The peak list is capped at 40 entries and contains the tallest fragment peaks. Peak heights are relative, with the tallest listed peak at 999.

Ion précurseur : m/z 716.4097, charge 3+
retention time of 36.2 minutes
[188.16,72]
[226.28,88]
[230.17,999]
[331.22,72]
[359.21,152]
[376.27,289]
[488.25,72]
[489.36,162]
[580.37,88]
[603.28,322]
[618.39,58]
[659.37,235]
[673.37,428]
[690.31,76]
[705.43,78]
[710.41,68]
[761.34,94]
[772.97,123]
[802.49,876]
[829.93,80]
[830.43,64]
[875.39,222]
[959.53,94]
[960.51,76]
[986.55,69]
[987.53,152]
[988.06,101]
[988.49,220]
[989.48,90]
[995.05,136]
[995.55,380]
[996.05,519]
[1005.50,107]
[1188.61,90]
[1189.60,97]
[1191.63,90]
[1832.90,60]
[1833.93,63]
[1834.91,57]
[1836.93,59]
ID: [TMT6plex]-EEDSANLK[TMT6plex]PSELK[TMT6plex] (confident)
Elemental formula: C85[13C]12H162N19[15N]3O31; Mass error: -0.8 ppm; Matched intensity: 61%; Protein's organism: Homo sapiens
Interpreted peaks: [(376.27, "y1"), (489.36, "y2"), (705.43, "y4"), (802.49, "y5"), (580.37, "y6++"), (772.97, "y10++"), (359.21, "b1"), (603.28, "b3"), (690.31, "b4"), (761.34, "b5"), (875.39, "b6"), (988.49, "b7"), (673.37, "b8++"), (829.93, "b11++"), (331.22, "a1"), (710.41, "prec-H2O+++"), (230.17, "whole tag")]

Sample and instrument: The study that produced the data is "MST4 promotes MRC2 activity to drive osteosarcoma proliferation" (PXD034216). This sample is of Homo sapiens origin. Sample conditions: strain: SaOS-2; material: osteosarcoma cells; tmt mix: MST4 overexpression and empty vector control, three replicates each. Proteins were digested with trypsin. Acquisition details: instrument Orbitrap Fusion, fragmentation HCD.